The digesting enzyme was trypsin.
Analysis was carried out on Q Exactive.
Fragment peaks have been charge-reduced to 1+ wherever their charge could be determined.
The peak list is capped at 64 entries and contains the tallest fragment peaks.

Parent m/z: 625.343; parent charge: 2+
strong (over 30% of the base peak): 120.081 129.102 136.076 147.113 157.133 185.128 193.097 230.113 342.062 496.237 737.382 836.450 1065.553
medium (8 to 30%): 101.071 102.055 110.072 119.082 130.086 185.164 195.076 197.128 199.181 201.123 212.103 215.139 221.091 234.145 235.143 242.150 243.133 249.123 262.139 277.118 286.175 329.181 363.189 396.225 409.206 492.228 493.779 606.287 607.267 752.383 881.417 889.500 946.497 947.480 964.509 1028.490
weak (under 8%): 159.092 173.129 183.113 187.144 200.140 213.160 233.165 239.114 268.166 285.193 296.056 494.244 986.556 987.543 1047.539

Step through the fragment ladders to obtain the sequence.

The 2+ precursor ion, m/z 625.343, has neutral mass 1248.671 Da.

Starting from water plus a proton (19.018), the y series reads from the C-terminus:
y1 147.113: +128.095 = K
y2 262.139: +115.026 = D
y3 409.206: +147.067 = F
y4 496.237: +87.031 = S
y6 737.382: +241.145 = possibly L/I + Q
y7 836.450: +99.068 = V
y8 964.509: +128.059 = Q
y9 1065.553: +101.044 = T
MH+ exceeds the last y ion by 184.13, corresponding to possibly A + L/I

b series, reading in from the N-terminus, initial value a proton (1.007):
b2 185.128: +184.121 = possibly A + L/I
b3 286.175: +101.047 = T

Partial sequence: {184.121}TQV{241.145}SFDK.

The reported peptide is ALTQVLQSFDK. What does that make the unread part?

184.121: AL, 184.121 by calculation
241.145: LQ, 241.143 by calculation
Its calculated mass is 1248.671 Da, and the precursor gives 1248.671.

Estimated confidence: very strong, 99%
Peak annotations:
147.113,y1+ +K
262.139,y2+ +D
409.206,y3+ +F
496.237,y4+ +S
737.382,y6+ +LQ
836.450,y7+ +V
964.509,y8+ +Q
1065.553,y9+ +T
185.128,b2+ +AL
286.175,b3+ +T
129.102,y1-H2O+
130.086,y1-NH3+
606.287,y5-H2O+
607.267,y5-NH3+
946.497,y8-H2O+
947.480,y8-NH3+
1047.539,y9-H2O+
268.166,b3-H2O+
396.225,b4-H2O+
157.133,a2+
185.164,int VL-CO
187.144,int LT-CO
197.128,int LT-H2O
212.103,int TQ-H2O
213.160,int VL
215.139,int LT
230.113,int TQ
242.150,int LQ
329.181,int TQV
101.071,imm. Q
120.081,imm. F